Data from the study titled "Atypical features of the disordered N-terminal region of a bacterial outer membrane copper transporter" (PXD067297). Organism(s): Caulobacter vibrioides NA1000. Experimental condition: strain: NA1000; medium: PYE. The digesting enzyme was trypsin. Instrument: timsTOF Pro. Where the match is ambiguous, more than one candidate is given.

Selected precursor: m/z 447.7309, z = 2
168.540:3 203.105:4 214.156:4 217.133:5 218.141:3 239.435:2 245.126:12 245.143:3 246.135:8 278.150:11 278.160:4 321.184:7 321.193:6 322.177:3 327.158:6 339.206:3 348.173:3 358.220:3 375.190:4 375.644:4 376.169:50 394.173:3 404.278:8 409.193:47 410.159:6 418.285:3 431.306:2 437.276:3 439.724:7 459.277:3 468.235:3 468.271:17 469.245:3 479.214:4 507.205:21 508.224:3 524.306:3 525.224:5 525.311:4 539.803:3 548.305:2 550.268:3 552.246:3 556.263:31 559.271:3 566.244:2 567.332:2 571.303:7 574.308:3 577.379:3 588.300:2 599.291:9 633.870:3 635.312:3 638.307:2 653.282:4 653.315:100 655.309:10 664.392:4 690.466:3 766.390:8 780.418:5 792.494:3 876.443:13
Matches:
1. QLPFMMK, secure
PTMs: none; Molecular formula: C41H67N9O9S2; Explained intensity: 61%; Bonds covered: 5 of 6; Protein: Inner membrane-spanning protein YciB (yciB, Q9A288); Position in protein: 164-170; Protein's organism: Caulobacter vibrioides; Order taken from the database: M6-K7
Peak assignments:
  214.156 a2
  217.133 internal-PF-CO
  245.126 internal-PF
  278.150 y2
  321.193 b3-H2O
  322.177 b3-NH3
  327.158 y5++
  339.206 b3
  375.190 y6-NH3++
  376.169 internal-PFM
  409.193 y3
  469.245 b4-NH3
  507.205 internal-PFMM
  556.263 y4
  599.291 b5-H2O
  653.315 y5
  766.390 y6